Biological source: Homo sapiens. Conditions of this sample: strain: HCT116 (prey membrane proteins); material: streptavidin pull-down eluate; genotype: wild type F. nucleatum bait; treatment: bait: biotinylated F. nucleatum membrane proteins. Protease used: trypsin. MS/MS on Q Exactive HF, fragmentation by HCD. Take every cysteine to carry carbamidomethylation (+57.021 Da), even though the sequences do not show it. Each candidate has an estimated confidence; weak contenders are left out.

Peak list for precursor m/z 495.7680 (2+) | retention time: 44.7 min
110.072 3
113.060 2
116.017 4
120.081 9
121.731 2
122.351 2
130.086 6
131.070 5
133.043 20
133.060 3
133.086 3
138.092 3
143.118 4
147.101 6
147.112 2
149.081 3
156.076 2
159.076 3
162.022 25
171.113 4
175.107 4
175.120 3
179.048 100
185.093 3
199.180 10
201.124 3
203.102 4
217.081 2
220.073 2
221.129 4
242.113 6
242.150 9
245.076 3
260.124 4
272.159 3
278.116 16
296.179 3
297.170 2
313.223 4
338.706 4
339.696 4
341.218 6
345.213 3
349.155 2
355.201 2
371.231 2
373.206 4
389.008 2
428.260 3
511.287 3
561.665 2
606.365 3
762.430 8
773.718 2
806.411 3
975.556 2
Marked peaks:
m/z 179.048: y1
m/z 278.116: y2
m/z 349.155: y3
m/z 203.102: b2
m/z 260.124: b3
m/z 373.206: b4
m/z 185.093: b2-H2O
m/z 242.113: b3-H2O
m/z 355.201: b4-H2O
m/z 511.287: b6-H2O
m/z 175.107: a2
m/z 345.213: a4
m/z 143.118: internal GL-CO
m/z 159.076: internal TG
m/z 171.113: internal GL
m/z 242.150: internal GLA
m/z 272.159: internal TGL
m/z 341.218: internal VGLA
m/z 371.231: internal TGLV
m/z 133.043: Imm-C(cam)
Call: TTGLVGLAVC
Confidence: firm
Competing matches: none found
Modifications: only the fixed ones
Calculated mass: 989.5216 Da
Precursor error: -0.1 ppm
Share of listed intensity explained: 58%
Cleavages seen: 6 of 9
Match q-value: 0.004
Protein: NADH dehydrogenase [ubiquinone] 1 alpha subcomplex subunit 5 (NDUFA5, Q16718)
Residues: 8-17
Precursor neutral mass: 989.521 Da
Specificity: one end was not made by the enzyme